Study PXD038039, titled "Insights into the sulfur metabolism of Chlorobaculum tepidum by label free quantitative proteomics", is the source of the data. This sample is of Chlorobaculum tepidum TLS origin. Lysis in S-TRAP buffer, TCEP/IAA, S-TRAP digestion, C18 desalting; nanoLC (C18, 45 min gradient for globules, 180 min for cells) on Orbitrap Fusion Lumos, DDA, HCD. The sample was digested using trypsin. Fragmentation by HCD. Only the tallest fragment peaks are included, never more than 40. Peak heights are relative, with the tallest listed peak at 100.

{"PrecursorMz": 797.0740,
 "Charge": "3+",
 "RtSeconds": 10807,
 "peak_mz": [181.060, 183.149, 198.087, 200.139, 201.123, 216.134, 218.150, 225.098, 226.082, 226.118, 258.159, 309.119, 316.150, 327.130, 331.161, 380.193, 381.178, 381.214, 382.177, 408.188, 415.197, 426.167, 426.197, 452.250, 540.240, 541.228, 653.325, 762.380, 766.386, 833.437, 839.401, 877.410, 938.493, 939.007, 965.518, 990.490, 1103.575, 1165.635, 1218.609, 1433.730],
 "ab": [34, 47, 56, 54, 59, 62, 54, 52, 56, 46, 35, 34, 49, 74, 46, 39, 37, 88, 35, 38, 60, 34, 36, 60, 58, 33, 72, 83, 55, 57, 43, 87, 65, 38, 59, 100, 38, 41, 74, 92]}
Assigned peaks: y2 +AK at 218.15, y3 +Y at 381.21, y4 +A at 452.25, y6 +YF at 762.38, y7 +D at 877.41, y8 +L at 990.49, y9 +I at 1103.58, y10 +D at 1218.61, y12 +SK at 1433.73, y2-H2O at 200.14, y2-NH3 at 201.12, b2-H2O at 225.10, b2-NH3 at 226.08, b3-NH3 at 327.13, b4-NH3 at 426.20, b5-H2O at 540.24, b5-NH3 at 541.23, b6-H2O at 653.33, b7-H2O at 839.40, int(SK) at 216.13, int(TVD) at 316.15, int(SKD) at 331.16, int(YFA) at 382.18, int(DLW) at 415.20, int(DYF) at 426.17
Proposed sequence: QNTVDLWVSKDILDYFAYAK
Match probability: 90%
Modifications: none | Molecular formula: C112H165N25O33 | Mass error: +0.0 ppm | Share of listed intensity explained: 69% | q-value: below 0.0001 | Neutral mass: 2388.200 Da | Order taken from the database: Q1-V8, S9-K10, Y15-F16, A19-K20